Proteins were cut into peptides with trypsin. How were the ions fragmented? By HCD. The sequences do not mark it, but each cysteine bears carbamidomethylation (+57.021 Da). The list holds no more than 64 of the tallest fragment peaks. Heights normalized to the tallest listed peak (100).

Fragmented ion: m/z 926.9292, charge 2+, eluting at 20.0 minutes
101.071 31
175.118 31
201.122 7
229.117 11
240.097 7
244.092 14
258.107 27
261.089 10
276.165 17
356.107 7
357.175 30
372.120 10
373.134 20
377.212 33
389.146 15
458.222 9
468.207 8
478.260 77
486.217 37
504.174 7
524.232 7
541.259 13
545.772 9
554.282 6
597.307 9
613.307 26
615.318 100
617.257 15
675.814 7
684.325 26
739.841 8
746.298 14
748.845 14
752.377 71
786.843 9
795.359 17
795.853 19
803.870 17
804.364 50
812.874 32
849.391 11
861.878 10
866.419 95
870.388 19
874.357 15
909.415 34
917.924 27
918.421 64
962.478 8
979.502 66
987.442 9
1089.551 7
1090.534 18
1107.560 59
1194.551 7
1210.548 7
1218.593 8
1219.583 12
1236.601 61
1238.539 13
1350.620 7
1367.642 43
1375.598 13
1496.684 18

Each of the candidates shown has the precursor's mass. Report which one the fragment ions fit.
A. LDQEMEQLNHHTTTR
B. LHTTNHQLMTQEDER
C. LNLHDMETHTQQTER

The peptide is LDQEMEQLNHHTTTR (A). Matches (b and y ions) = 26 for A, 2 for B and 3 for C.

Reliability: 99%
Ion assignments: 615.318 (y5) | 866.419 (y7) | 478.260 (y4) | 752.377 (y6) | 979.502 (y8) | 918.421 (precursor-NH3^2+) | 1236.601 (y10) | 1107.560 (y9) | 804.364 (y13-NH3^2+) | 1367.642 (y11) | 486.217 (b4) | 377.212 (y3) | 812.874 (y13^2+) | 175.118 (y1) | 101.071 (immonium Q) | 357.175 (b3) | 917.924 (precursor-H2O^2+) | 258.107 (QE internal) | 684.325 (y11^2+) | 373.134 (DQE internal) | 870.388 (y14^2+) | 1496.684 (y12) | 1090.534 (y9-NH3) | 803.870 (y13-H2O^2+) | 276.165 (y2) | 617.257 (b5) | 874.357 (b7) | 389.146 (QEM internal) | 244.092 (DQ internal) | 746.298 (b6) | 748.845 (y12^2+) | 1375.598 (b11) | 1238.539 (b10) | 1219.583 (y10-NH3) | 229.117 (b2) | 849.391 (y7-NH3) | 261.089 (EM internal) | 861.878 (y14-NH3^2+) | 597.307 (y5-H2O) | 987.442 (b8) | 545.772 (y9-NH3^2+) | 458.222 (a4) | 1218.593 (y10-H2O) | 468.207 (b4-H2O) | 962.478 (y8-NH3) | 739.841 (y12-H2O^2+) | 1350.620 (y11-NH3) | 504.174 (DQEM internal) | 1210.548 (a10) | 201.122 (a2) | 675.814 (y11-NH3^2+) | 1089.551 (y9-H2O) | 240.097 (QE-H2O internal) | 554.282 (y9^2+)